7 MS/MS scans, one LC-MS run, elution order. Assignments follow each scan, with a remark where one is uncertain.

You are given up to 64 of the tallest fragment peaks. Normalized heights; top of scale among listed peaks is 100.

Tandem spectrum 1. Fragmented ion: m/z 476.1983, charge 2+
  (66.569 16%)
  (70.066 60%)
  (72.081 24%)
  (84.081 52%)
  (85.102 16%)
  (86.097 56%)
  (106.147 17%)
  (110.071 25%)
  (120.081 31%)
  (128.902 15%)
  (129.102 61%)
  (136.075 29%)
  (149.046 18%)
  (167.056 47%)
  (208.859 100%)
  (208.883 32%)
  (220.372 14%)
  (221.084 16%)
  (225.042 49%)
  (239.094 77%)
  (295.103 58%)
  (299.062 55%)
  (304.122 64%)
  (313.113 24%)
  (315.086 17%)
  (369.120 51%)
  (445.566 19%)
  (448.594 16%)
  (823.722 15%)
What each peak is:
- 84.081: immonium K-NH3
Candidates, best first:
* KC(+57.02)EDEDR, probability 0.60
* anything else, probability 0.40
Measured neutral mass: 950.382 Da

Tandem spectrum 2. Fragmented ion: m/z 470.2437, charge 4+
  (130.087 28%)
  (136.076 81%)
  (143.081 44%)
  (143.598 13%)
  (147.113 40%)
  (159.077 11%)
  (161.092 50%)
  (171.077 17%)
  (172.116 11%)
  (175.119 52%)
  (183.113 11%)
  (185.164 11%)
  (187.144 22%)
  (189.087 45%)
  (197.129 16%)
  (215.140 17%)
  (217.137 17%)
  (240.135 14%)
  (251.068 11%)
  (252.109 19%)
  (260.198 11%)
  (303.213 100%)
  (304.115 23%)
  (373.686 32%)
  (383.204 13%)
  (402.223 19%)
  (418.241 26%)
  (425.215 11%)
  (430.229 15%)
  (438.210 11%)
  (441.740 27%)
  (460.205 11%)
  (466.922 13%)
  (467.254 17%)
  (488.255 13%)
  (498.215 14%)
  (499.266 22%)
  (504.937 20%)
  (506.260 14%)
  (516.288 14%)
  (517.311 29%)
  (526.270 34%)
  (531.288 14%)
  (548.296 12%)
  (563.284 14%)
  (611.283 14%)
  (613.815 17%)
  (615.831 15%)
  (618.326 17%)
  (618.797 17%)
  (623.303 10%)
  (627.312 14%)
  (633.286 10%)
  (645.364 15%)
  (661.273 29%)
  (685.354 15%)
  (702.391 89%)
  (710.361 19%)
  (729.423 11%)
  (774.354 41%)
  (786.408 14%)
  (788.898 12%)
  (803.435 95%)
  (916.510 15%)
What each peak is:
- 303.213: y2+
- 803.435: y7+
- 702.391: y6+
- 136.076: immonium Y
- 175.119: y1+
- 161.092: a2+
- 189.087: b2+
- 526.270: y14+++
- 517.311: y4+
- 418.241: y3+
- 187.144: int. TI-CO
- 252.109: int. GGH
- 402.223: y7++
- 215.140: int. TI
- 613.815: y10++
- 171.077: b2-H2O+
- 197.129: int. TI-H2O
- 685.354: y6-NH3+
- 645.364: y5+
- 916.510: y8+
- 531.288: y9-H2O++
- 786.408: y7-NH3+
- 488.255: y12+++
- 143.598: y2-NH3++
- 788.898: y14++
- 159.077: int. TG
Candidates, best first:
* STIGGHVM(+15.99)YLTGQVDKR, probability 0.99
Monoisotopic mass: 1876.9465 Da
Intensity explained: 56%
Cleavages seen: 12 of 16
Measured neutral mass: 1876.946 Da
Order taken from the database: S1-T2, H6-V7, M8-Y9

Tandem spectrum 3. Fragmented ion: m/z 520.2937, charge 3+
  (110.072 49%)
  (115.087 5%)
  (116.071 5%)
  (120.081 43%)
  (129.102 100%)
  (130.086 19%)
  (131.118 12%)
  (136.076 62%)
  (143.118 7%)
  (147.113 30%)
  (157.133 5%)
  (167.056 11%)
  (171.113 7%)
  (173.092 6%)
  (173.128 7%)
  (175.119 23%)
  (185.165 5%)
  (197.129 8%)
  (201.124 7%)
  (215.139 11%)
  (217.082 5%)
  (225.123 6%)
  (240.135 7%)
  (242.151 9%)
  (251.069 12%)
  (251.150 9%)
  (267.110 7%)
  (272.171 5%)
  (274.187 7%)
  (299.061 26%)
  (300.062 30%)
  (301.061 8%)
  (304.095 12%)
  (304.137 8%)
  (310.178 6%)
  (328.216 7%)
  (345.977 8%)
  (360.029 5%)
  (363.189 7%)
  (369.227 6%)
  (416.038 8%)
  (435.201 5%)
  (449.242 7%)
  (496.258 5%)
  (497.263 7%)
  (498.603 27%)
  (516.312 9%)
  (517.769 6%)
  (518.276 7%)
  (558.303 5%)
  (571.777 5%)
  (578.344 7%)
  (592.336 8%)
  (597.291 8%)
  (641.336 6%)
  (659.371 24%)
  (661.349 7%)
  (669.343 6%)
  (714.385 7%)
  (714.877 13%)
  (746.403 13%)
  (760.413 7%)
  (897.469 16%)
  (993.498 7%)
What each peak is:
- 129.102: y1-H2O+
- 110.072: immonium H
- 147.113: y1+
- 659.371: y12++
- 130.086: y1-NH3+
- 897.469: y8+
- 714.877: y13-NH3++
- 242.151: b2+
- 363.189: y3+
- 714.385: y13-H2O++
- 760.413: y7+
- 449.242: y8++
- 661.349: y6+
- 517.769: y9++
- 225.123: b2-NH3+
- 173.092: y3-H2O++
Candidates, best first:
* LQGILHHVNALSEK, probability 0.99
Monoisotopic mass: 1557.8627 Da
Intensity explained: 38%
Cleavages seen: 7 of 13
From protein: Dynactin subunit 2 (PMEA_00014363, A0AAU9WZ33)
Measured neutral mass: 1557.859 Da
Order taken from the database: L1-Q2, G3-L5, N9-L11, S12-E13

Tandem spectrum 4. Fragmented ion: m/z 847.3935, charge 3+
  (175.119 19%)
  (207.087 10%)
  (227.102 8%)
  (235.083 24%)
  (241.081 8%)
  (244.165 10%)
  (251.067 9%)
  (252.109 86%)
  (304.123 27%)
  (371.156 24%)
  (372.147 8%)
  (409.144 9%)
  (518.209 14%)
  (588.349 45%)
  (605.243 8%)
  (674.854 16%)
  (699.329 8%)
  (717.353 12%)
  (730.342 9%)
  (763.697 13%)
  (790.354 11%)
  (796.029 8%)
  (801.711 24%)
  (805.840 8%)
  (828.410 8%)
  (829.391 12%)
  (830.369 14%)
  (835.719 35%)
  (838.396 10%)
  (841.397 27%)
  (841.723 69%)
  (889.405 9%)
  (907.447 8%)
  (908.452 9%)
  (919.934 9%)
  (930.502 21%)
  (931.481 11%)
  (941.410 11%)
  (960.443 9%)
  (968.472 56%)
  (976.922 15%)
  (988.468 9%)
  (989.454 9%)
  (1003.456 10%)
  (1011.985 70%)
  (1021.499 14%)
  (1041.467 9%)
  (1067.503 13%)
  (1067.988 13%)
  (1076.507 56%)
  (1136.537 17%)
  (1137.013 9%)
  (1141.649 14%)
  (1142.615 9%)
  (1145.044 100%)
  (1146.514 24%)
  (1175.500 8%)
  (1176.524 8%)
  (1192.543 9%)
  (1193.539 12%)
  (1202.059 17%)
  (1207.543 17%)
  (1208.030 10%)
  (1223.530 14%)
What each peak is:
- 1145.044: y20++
- 252.109: b2+
- 1011.985: y18++
- 841.723: precursor-NH3+++
- 1076.507: y19++
- 968.472: y17++
- 588.349: y5+
- 841.397: precursor-H2O+++
- 801.711: y21+++
- 371.156: b3-H2O+
- 235.083: b2-NH3+
- 930.502: y8+
- 175.119: y1+
- 1202.059: y21++
- 674.854: y11++
- 976.922: b17++
- 518.209: b4+
- 763.697: y20+++
- 1067.503: y19-H2O++
- 1067.988: y19-NH3++
- 1193.539: y21-NH3++
- 605.243: b5+
- 805.840: b14++
Candidates, best first:
* HNHESPGFNGDRFDNLDLATQR, probability 0.90
Monoisotopic mass: 2539.1589 Da
Intensity explained: 61%
Cleavages seen: 9 of 21
Measured neutral mass: 2539.159 Da
Order taken from the database: P6-D11, R12-D14, N15-D17, L18-Q21

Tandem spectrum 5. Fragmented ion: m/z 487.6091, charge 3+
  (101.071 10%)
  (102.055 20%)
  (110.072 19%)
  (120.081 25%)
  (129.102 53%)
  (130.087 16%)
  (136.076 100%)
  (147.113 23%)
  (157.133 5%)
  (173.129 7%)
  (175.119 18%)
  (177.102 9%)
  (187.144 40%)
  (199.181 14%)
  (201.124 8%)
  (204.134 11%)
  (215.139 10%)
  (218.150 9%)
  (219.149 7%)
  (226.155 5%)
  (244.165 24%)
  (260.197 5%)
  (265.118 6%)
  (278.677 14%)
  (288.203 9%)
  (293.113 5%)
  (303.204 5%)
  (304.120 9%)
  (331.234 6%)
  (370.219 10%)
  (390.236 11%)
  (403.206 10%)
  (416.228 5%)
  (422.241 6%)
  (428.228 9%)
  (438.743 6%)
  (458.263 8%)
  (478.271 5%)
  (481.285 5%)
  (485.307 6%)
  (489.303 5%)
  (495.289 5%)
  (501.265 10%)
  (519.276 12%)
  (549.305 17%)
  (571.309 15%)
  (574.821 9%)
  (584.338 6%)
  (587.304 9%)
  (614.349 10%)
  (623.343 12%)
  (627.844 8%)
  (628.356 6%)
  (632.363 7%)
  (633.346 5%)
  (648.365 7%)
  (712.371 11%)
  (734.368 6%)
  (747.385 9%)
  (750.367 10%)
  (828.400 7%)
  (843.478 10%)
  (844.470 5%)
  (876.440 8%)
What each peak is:
- 136.076: immonium Y
- 129.102: y1-H2O+
- 244.165: y2+
- 147.113: y1+
- 102.055: immonium E
- 130.087: y1-NH3+
- 390.236: y10+++
- 101.071: immonium Q
- 501.265: y4+
- 614.349: y5+
- 265.118: a2+
- 734.368: b6+
- 226.155: y2-H2O+
- 293.113: b2+
Candidates, best first:
* YEVKDVLIQEPK, probability 0.85
* TLPPAHPLNQMLK with an M+1 precursor, probability 0.10
The fragments do not clearly separate these candidates.
Monoisotopic mass: 1459.7922 Da
Intensity explained: 38%
Cleavages seen: 6 of 11
Measured neutral mass: 1459.805 Da
Order taken from the database: Y1-E2, V3-V6, Q9-E10
Likely co-fragmented peptide: KSEIEYYAM(+15.99)LAK, charge 3, m/z 487.91; its peaks: y2+ 218.150, y3+ 331.234, b4+ 458.263, y4+ 478.271, y5+ 549.305, b5+ 587.304, y6+ 712.371, b6+ 750.367

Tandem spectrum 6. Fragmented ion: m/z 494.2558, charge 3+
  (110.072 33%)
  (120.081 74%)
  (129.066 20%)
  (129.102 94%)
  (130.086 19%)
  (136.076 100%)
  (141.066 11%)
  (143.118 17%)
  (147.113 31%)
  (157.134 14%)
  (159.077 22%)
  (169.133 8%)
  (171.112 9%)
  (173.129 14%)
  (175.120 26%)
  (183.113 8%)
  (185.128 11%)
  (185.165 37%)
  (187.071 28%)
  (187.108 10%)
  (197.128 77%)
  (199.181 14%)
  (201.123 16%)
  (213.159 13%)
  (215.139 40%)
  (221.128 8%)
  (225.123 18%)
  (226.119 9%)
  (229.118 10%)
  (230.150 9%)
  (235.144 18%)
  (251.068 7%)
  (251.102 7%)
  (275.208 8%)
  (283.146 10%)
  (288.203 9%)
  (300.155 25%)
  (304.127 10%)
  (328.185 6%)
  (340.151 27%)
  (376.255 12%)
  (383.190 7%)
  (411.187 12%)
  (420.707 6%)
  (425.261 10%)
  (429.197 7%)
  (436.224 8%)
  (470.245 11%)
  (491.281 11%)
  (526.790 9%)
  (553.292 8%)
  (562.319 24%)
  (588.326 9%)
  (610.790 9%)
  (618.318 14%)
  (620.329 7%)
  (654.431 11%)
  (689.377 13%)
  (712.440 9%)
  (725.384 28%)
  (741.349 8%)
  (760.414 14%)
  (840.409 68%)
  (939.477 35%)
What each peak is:
- 136.076: immonium Y
- 129.102: y1-H2O+
- 840.409: y7+
- 215.139: a2+
- 939.477: y8+
- 147.113: y1+
- 725.384: y6+
- 340.151: b3-H2O+
- 300.155: int. IDA
- 562.319: y5+
- 130.086: y1-NH3+
- 225.123: b2-H2O+
- 411.187: b4-H2O+
- 376.255: y3+
- 491.281: y4+
- 470.245: y8++
- 526.790: y9++
- 553.292: y10-H2O++
- 275.208: y2+
- 429.197: b4+
- 328.185: int. LVD
- 420.707: y7++
Candidates, best first:
* EIDALVDYADTKK, probability 0.99
Monoisotopic mass: 1479.7457 Da
Intensity explained: 47%
Cleavages seen: 9 of 12
Measured neutral mass: 1479.746 Da
Order taken from the database: E1-A4

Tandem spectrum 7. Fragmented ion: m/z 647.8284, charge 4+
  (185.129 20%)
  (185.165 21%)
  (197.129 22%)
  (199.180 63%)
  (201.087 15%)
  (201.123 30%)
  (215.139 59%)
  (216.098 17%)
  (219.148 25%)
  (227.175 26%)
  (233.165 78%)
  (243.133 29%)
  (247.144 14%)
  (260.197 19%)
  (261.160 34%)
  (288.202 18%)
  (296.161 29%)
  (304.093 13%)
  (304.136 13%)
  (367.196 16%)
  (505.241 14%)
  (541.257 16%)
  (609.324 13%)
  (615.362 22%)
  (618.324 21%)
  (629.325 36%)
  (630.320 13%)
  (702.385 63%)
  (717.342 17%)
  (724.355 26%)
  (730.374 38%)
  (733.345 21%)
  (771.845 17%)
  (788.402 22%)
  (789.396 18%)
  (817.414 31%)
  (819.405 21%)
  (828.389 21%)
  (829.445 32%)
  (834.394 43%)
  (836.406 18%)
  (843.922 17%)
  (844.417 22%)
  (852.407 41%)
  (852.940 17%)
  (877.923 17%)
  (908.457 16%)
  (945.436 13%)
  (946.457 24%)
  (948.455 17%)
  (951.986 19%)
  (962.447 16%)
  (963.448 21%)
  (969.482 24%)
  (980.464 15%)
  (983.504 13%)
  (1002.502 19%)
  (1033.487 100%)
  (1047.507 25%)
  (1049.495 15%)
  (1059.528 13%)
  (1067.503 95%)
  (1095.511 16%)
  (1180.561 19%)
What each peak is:
- 215.139: a2+
- 201.123: y2-NH3+
- 243.133: b2+
- 296.161: b3-H2O+
- 844.417: y15-NH3++ isotope
- 788.402: y14++
- 963.448: b18-NH3++
- 1002.502: y18++
- 951.986: y17++
- 843.922: y15-NH3++
- 367.196: b4-H2O+
Candidates, best first:
* EIAAAETAQQTASEKFEHISEVAK, probability 0.60
* anything else, probability 0.40
Measured neutral mass: 2587.284 Da

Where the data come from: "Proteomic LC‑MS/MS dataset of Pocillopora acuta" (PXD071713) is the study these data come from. Sample origin: Pocillopora acuta. Pools of 10 larvae extracted with TFA and neutralised with Tris, reduced (TCEP), alkylated (chloroacetamide), trypsin-digested and C18-desalted. NanoLC on CSH C18 with a 45 min gradient, Q Exactive HF, positive ESI, Top20 DDA. Sample details: material: whole larvae (pool of 10); time: planula larva. Protease for the digest: trypsin. Instrument: Q Exactive HF; fragmentation: HCD.